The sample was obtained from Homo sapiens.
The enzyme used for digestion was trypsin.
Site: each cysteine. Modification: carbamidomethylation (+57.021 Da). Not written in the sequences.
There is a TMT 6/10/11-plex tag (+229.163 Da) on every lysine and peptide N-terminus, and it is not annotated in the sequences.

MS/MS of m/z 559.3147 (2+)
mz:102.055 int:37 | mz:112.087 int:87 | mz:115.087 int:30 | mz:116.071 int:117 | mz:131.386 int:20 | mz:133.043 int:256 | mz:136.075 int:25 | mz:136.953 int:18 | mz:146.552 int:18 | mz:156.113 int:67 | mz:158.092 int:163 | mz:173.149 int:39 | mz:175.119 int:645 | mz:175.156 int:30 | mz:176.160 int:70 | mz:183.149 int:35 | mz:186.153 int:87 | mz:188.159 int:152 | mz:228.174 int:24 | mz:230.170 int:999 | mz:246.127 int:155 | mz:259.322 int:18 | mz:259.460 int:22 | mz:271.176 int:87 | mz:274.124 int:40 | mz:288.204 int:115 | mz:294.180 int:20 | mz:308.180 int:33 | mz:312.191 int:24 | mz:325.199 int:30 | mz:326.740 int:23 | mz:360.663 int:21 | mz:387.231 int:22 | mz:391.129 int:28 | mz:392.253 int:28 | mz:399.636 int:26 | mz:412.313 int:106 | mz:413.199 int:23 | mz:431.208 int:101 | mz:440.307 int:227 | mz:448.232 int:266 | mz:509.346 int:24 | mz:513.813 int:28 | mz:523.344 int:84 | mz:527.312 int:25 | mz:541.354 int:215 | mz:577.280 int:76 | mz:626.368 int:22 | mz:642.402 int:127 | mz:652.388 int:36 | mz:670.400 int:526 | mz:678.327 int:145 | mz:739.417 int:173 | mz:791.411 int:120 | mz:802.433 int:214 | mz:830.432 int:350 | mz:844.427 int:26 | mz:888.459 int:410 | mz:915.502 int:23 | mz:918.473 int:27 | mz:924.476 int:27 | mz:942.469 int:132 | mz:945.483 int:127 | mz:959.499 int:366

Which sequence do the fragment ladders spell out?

At charge 2+, a precursor m/z of 559.3147 gives a neutral mass of 1116.615 Da.

y ions: C-terminus first, starting mass water plus a proton (19.018):
y1 175.119: +156.101 = R
y2 288.204: +113.085 = L/I
y3 448.232: +160.028 = C(+57.02)
y4 577.280: +129.048 = E
y5 678.327: +101.047 = T
y6 791.411: +113.084 = L/I
Whole peptide (MH+) minus the last y ion: 326.21 = P with the terminal +229.16

b ladder as read from the N-terminus, with a proton (1.007) as the base:
b2 440.307: +439.300 = a mass that would fit L/I + P, after taking off the terminal +229.16
b3 541.354: +101.047 = T
b4 670.400: +129.046 = E
b5 830.432: +160.032 = C(+57.02)
Last b -> MH+ - H2O (whole peptide): 269.18 = a mass that would fit L/I + R

Record: peptide PLTECIR, matched; mass 1116.616 Da, calculated. The mass differences alone cannot distinguish L from I.

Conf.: 99%
Peak identities: 102.055 immonium E, 112.087 immonium R-NH3, 133.043 immonium C(cam), 158.092 y1-NH3, 175.119 y1, 230.170 tag ion, 246.127 int CI-CO, 271.176 y2-NH3, 274.124 int CI, 288.204 y2, 391.129 int TEC, 412.313 a2, 431.208 y3-NH3, 440.307 b2, 448.232 y3, 523.344 b3-H2O, 541.354 b3, 577.280 y4, 642.402 a4, 652.388 b4-H2O, 670.400 b4, 678.327 y5, 791.411 y6, 802.433 a5, 830.432 b5